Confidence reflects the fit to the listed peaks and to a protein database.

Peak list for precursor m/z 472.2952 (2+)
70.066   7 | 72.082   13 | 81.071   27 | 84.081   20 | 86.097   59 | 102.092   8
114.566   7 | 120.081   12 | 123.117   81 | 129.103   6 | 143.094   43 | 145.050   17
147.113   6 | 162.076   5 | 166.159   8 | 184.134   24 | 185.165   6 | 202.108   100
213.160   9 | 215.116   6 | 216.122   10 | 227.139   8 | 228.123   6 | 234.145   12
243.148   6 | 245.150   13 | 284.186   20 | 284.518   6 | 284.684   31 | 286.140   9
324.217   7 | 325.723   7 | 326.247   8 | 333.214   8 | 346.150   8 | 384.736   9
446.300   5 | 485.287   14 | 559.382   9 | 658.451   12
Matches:
1. DGIVLLVSK: high, 99%
Mods: none | Chemical formula: C43H78N10O13 | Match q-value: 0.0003 | Protein match: Uncharacterized protein (Esi_0159_0052, D7FLE8) | Residues: 294-302 | Residues whose order the peaks leave open: D1-I3
Ion assignments:
- 147.113: y1
- 234.145: y2
- 333.214: y3
- 446.300: y4
- 559.382: y5
- 658.451: y6
- 286.140: b3
- 129.103: y1-18
- 72.082: imm V
- 84.081: imm K-17
- 86.097: imm L/I

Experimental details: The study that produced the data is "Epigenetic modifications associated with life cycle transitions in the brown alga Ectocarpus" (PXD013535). Sample from Ectocarpus siliculosus. Sample conditions: strain: Ec32; material: histones from isolated nuclei; extract: acid-extracted histones, SDS-PAGE gel band, protease digest. Peptides were generated by digestion with trypsin. The measurements used Q Exactive HF-X as the mass spectrometer and HCD for fragmentation.